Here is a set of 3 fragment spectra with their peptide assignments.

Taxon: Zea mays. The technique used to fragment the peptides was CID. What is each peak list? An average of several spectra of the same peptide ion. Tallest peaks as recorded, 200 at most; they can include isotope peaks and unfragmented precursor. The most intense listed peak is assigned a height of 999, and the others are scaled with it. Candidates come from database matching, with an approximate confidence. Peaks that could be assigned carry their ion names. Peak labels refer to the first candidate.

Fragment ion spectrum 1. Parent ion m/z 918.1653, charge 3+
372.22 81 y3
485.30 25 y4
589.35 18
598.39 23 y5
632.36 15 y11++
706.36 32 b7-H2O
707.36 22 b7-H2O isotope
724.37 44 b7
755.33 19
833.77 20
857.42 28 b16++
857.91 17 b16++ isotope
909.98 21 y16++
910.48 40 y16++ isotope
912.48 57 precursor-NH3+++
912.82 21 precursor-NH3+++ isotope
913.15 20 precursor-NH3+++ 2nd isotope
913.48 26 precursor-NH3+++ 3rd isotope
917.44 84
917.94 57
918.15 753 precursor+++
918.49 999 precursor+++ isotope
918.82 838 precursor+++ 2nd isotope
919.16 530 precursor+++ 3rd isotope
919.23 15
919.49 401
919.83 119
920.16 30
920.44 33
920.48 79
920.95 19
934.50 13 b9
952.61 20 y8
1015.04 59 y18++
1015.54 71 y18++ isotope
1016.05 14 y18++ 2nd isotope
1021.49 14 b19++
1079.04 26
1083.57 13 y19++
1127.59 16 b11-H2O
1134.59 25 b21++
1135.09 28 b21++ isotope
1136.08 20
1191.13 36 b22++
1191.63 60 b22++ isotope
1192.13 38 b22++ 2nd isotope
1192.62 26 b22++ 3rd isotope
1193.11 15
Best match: AIAIMSHPIPNTNESHSIQIILPQK (90%)

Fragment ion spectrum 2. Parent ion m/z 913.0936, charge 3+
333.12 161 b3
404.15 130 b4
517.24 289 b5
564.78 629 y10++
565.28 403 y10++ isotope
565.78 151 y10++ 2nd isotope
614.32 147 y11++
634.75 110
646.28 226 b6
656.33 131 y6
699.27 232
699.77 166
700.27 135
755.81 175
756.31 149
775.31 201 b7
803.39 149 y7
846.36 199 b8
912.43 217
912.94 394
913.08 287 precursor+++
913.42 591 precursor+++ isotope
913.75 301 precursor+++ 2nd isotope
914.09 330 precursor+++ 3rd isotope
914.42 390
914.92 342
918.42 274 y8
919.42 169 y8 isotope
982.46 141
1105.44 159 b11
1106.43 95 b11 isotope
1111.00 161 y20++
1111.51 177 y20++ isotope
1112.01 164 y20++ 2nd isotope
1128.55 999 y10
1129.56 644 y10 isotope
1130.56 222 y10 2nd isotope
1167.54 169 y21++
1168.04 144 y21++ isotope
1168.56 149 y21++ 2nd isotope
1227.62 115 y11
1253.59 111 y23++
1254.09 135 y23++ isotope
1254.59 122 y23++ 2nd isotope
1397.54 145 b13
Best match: C(+57.02)ATALEEAGSDYEIVPIN(+0.98)FATAEHK (99%)
Protein's organism: Zea mays

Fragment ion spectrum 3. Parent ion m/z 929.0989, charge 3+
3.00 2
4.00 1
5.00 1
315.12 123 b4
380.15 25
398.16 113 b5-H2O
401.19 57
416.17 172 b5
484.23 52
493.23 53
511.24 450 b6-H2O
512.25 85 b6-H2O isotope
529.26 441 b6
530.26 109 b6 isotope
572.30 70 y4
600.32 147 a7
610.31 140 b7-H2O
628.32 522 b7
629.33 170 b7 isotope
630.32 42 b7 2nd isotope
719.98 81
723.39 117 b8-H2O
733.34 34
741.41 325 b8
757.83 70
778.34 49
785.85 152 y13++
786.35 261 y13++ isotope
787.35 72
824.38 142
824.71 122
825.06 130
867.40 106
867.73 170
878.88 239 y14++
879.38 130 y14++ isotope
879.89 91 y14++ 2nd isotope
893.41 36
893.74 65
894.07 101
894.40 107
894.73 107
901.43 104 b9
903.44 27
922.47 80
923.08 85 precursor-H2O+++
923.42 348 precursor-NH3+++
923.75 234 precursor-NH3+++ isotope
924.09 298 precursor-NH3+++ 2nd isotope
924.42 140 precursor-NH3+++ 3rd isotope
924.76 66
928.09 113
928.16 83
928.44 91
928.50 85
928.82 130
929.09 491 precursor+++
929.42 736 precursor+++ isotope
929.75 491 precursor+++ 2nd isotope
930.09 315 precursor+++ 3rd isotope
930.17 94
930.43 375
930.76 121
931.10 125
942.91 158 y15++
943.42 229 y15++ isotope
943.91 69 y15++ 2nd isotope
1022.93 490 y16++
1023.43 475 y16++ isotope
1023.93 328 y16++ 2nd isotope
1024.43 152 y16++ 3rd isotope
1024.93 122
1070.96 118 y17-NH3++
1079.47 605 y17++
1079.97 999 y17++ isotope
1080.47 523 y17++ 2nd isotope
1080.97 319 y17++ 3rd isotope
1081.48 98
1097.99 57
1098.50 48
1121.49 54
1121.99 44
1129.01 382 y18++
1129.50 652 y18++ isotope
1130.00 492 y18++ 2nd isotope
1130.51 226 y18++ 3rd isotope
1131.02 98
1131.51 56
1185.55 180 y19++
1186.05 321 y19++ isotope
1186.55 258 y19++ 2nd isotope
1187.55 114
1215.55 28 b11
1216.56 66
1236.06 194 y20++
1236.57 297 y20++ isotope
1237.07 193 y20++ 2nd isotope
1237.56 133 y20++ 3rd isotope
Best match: DAGATLVIC(+57.02)QWGFDDEANHLLM(+15.99)HR (90%)